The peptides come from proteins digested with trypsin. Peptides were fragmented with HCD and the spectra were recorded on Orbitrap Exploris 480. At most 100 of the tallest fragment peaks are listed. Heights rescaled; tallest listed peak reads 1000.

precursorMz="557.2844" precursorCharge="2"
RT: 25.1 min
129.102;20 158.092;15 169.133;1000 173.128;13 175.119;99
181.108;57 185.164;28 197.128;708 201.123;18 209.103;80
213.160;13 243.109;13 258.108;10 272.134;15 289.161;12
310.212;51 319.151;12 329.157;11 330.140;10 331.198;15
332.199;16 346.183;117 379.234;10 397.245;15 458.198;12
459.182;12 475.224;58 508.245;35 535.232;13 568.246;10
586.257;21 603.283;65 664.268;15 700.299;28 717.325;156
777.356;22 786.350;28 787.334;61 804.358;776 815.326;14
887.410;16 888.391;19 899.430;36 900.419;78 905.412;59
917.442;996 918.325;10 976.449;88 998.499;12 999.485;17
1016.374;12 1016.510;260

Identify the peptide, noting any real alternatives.
PVISNQEGNR 99%

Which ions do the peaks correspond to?
y1 = 175.12 | y2 = 289.16 | y3 = 346.18 | y4 = 475.22 | y5 = 603.28 | y6 = 717.33 | y7 = 804.36 | y8 = 917.44 | y9 = 1016.51 | b2 = 197.13 | b3 = 310.21 | b4 = 397.25 | y1-NH3 = 158.09 | y2-NH3 = 272.13 | y3-NH3 = 329.16 | y4-NH3 = 458.20 | y5-NH3 = 586.26 | y6-NH3 = 700.30 | y7-H2O = 786.35 | y7-NH3 = 787.33 | y8-H2O = 899.43 | y8-NH3 = 900.42 | y9-H2O = 998.50 | y9-NH3 = 999.49 | b4-H2O = 379.23 | a2 = 169.13 | int(IS-CO) = 173.13 | int(VI-CO) = 185.16 | int(IS) = 201.12 | int(VI) = 213.16 | int(NQ) = 243.11 | int(QE) = 258.11 | int(SNQ) = 330.14 | int(SNQE) = 459.18

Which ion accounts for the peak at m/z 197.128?
m/z 197.128 is identified as b2, representing the first 2 residues (PV), charge 1+.

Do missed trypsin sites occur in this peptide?
The peptide contains none.

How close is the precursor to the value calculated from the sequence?
Theoretical m/z 557.2860; mass error -2.9 ppm.

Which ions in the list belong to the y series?
y1, y2, y3, y4, y5, y6, y7, y8 and y9.